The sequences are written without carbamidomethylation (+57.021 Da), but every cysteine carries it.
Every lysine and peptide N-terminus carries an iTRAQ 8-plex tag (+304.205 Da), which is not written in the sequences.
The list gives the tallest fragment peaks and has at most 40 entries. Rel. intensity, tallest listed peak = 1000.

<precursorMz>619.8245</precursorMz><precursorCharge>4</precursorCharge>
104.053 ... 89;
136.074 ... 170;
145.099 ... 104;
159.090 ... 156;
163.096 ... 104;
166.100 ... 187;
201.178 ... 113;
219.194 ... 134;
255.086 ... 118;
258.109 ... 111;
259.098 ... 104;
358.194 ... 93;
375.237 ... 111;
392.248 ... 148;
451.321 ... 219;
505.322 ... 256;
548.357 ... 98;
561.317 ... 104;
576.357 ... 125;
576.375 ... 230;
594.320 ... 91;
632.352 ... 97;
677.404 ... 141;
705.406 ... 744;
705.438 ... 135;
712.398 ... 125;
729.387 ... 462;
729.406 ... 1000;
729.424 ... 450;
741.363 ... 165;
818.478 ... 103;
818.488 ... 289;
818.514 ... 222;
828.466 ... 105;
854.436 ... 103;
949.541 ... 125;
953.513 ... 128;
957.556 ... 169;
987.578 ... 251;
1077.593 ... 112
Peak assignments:
104.053 immonium M
159.090 immonium W
258.109 internal QE
375.237 y3
392.248 b1
505.322 b2
561.317 y4
576.357 b3
632.352 y5
705.406 b4
729.406 y6
818.488 b5
828.466 y7
949.541 b6
1077.593 b7
Shortlist:
1. SLAELMQEANQEVPAWLSR [99%]
Mods: only the fixed ones
Order not fixed by the main ion series: E8-E12, L17-R19

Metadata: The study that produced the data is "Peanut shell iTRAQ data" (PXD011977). The sample material stems from Arachis hypogaea. Sample conditions: run type: fraction series; material: shell; extract: high-pH reversed-phase peptide fraction; itraq channels: mixed treatment conditions. enzyme=trypsin. Analysis was carried out on TripleTOF 5600.